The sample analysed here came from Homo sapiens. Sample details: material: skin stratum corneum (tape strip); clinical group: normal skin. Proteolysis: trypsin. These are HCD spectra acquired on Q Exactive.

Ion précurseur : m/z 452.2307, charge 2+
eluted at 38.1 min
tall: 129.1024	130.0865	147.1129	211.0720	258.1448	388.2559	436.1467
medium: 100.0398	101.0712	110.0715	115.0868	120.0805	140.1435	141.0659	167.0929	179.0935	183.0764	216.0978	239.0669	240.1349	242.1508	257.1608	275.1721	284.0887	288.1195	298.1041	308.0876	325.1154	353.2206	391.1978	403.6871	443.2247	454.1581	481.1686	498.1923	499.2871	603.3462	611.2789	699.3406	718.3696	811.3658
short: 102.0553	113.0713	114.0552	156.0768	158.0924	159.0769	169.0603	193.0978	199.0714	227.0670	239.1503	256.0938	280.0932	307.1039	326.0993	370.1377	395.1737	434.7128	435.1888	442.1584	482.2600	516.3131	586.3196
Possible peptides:
- (+57.02)-QDSQLQK [90%]
Modified residues: carbamidomethylation on the N-terminus
Calculated monoisotopic mass: 902.4458 Da
Precursor error: +1.2 ppm
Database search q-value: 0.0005
Source protein: Zinc-alpha-2-glycoprotein (AZGP1, P25311)
Protein's organism: Homo sapiens
Precursor neutral mass: 902.447 Da
Interpreted peaks: {"101.0712": "Q immonium", "129.1024": "y1-H2O", "130.0865": "y1-NH3", "147.1129": "y1", "158.0924": "a1", "257.1608": "y2-H2O", "258.1448": "y2-NH3", "275.1721": "y2", "284.0887": "b2-NH3", "370.1377": "b3-H2O", "388.2559": "y3", "443.2247": "p-H2O²⁺", "498.1923": "b4-H2O", "499.2871": "y4-NH3", "516.3131": "y4", "586.3196": "y5-NH3", "603.3462": "y5", "611.2789": "b5-H2O", "718.3696": "y6"}